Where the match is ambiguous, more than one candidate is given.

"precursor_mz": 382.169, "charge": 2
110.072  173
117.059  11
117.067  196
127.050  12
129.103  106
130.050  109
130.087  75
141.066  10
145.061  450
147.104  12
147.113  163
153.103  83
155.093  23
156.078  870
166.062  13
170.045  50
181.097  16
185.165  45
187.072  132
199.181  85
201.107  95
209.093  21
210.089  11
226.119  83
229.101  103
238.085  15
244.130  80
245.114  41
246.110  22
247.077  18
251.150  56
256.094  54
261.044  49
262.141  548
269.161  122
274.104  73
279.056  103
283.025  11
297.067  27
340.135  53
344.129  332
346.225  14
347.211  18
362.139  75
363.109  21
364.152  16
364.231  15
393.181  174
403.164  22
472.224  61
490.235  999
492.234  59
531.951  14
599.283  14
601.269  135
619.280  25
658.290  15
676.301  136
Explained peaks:
490.24 y4
262.14 y2
145.06 b2
344.13 internal PMD
117.07 a2
393.18 y3
147.11 y1
676.30 y6
601.27 y5-H2O
187.07 internal GE
129.10 y1-H2O
229.10 internal PM
201.11 internal PM-CO
244.13 y2-H2O
130.09 y1-NH3
274.10 b3
472.22 y4-H2O
256.09 b3-H2O
245.11 y2-NH3
619.28 y5
246.11 a3
247.08 internal MD
658.29 y6-H2O
127.05 b2-H2O
Best hit: SGEPMDK - 99%
Modified residues: none
Formula: C30H50N8O13S
Calculated mass: 762.3218 Da
Backbone bonds with an ion: 6 of 6
Protein: Probable bifunctional dTTP/UTP pyrophosphatase/methyltransferase protein (ASMTL, O95671)
Position in protein: 166-172
Taxon: Homo sapiens

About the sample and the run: Sample species: Homo sapiens. The technique used to fragment the peptides was HCD.